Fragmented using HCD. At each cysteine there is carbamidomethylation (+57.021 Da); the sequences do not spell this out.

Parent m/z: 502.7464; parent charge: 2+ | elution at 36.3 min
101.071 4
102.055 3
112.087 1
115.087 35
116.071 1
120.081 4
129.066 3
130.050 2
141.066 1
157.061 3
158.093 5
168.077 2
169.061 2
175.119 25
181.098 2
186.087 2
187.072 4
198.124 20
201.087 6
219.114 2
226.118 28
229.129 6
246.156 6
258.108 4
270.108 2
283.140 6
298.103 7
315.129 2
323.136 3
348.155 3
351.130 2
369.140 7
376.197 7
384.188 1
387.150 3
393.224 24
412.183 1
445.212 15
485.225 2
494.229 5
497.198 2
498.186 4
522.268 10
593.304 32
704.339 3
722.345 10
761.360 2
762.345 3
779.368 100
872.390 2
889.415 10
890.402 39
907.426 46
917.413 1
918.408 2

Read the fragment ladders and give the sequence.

Converting the precursor at m/z 502.7464 (2+) to neutral mass gives 1003.478 Da.

With water plus a proton (19.018) as the starting point, the y ladder from the C-terminus reads:
y1 175.119: +156.101 = R
y2 246.156: +71.037 = A
y3 393.224: +147.068 = F
y4 522.268: +129.044 = E
y5 593.304: +71.036 = A
y6 722.345: +129.041 = E
y7 779.368: +57.023 = G
y8 907.426: +128.058 = Q
From: last y ion; to: whole peptide (MH+); difference: 97.06 = P

Reading the b ions from the N-terminus, with a proton (1.007) as the start:
b2 226.118: +225.111 = possibly P + Q (order not shown)
b3 283.140: +57.022 = G
b4 412.183: +129.043 = E

The assignment is PQGEAEFAR, and calculation gives its mass as 1003.472 Da.

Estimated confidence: 99%
Peaks accounted for:
y1: 175.119
y2: 246.156
y3: 393.224
y4: 522.268
y5: 593.304
y6: 722.345
y7: 779.368
y8: 907.426
b2: 226.118
b3: 283.140
b4: 412.183
y1-NH3: 158.093
y2-NH3: 229.129
y3-NH3: 376.197
y6-H2O: 704.339
y7-H2O: 761.360
y7-NH3: 762.345
y8-H2O: 889.415
y8-NH3: 890.402
y8-H2O(2+): 445.212
a2: 198.124
a4: 384.188
p-NH3(2+): 494.229
int(GE-H2O): 169.061
int(QG): 186.087
int(GE): 187.072
int(EA): 201.087
int(FA): 219.114
int(GEA): 258.108
int(QGE): 315.129
int(AEF): 348.155
int(GEAE): 387.150
imm(Q): 101.071
imm(E): 102.055
imm(R-NH3): 112.087
imm(F): 120.081